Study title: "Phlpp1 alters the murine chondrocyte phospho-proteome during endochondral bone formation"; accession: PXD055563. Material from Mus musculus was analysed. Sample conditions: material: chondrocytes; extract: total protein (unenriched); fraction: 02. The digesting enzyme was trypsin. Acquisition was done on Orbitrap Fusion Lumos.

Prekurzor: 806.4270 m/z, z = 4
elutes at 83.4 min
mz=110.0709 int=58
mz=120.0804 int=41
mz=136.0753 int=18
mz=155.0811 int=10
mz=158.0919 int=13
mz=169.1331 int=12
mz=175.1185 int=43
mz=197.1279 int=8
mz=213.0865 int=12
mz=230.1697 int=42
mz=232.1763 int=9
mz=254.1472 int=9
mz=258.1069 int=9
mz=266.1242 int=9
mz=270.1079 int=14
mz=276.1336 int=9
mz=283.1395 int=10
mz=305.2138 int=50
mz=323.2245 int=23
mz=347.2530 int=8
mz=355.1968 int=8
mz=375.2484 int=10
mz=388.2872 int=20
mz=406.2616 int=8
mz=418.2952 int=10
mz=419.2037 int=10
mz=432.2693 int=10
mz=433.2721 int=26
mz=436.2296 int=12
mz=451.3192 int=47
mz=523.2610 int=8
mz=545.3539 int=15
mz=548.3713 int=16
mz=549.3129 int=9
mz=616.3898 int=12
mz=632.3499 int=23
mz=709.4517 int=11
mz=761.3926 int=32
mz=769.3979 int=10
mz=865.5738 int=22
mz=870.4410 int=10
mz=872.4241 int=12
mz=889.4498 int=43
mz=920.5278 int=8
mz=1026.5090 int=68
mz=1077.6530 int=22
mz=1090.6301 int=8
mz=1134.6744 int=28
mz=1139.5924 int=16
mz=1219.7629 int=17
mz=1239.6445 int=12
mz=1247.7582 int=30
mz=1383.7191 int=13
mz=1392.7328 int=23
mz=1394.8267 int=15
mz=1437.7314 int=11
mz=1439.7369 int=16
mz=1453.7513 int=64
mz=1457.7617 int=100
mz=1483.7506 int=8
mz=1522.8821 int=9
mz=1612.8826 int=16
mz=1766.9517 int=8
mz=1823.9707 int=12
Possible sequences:
1. [+304.2071]-QK[+304.2071]PDGIFQEDGPVIHQEM[+15.9949]IGGFR [99%]
Calculated monoisotopic mass: 3221.6789 Da | Precursor error: +0.0 ppm | Share of listed intensity explained: 51% | Backbone bonds with an ion: 12 of 22 | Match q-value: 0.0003 | Source protein: Complement C3 (C3, Q2UVX4) | Position in protein: 1111-1133 | Protein's organism: Bos taurus | Residues the ladder does not order: P3-D4, E9-D10, P12-M18, G20-F22
Fragment annotation:
110.0709 imm. H
120.0804 imm. F
158.0919 y1-NH3+
175.1185 y1+
254.1472 int GPV
270.1079 int PDG
305.2138 cleaved tag
419.2037 y4-NH3+
433.2721 b1+
436.2296 y4+
549.3129 y5+
632.3499 y6-CH4SO+
761.3926 y7-CH4SO+
865.5738 b2+
889.4498 y8-CH4SO+
1026.5090 y9-CH4SO+
1077.6530 b4+
1134.6744 b5+
1139.5924 y10-CH4SO+
1219.7629 a6+
1247.7582 b6+
1392.7328 y13-CH4SO+
1394.8267 b7+
1522.8821 b8+
1766.9517 b10+
1823.9707 b11+